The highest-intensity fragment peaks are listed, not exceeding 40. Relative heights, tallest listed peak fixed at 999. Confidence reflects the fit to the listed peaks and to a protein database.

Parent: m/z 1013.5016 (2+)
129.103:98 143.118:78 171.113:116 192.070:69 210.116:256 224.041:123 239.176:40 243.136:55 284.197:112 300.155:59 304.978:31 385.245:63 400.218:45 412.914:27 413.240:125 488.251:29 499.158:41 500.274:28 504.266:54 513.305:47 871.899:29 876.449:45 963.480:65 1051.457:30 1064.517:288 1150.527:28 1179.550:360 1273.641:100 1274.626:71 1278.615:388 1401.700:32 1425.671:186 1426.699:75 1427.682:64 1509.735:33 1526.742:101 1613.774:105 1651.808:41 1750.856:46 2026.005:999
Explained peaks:
* 2026.005 = prec+
* 1278.615 = y11+
* 1179.550 = y10+
* 1064.517 = y9+
* 1425.671 = y12+
* 413.240 = b4+
* 171.113 = b2+
* 284.197 = b3+
* 1613.774 = y14+
* 1526.742 = y13+
* 129.103 = y1-H2O+
* 143.118 = a2+
* 963.480 = y8+
* 385.245 = a4+
* 300.155 = internal GIE
* 243.136 = internal IE
* 504.266 = y4+
* 1750.856 = b16+
* 876.449 = y7+
* 1651.808 = b15+
* 1509.735 = y13-NH3+
* 871.899 = y15++
* 500.274 = b5+
First choice: LGIESTFVDTSSREEVEK
How sure: 99%
Alternative assignments: none close
Modified residues: none; Chemical formula: C86H140N22O34; Intensity explained: 76%; Cleavages seen: 13 of 17; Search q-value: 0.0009; Organism: Bacillus subtilis; Observed mass: 2024.989 Da

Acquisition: The analysed material came from Bacillus subtilis subsp. subtilis str. 168. The digesting enzyme was trypsin. Instrument | Q Exactive.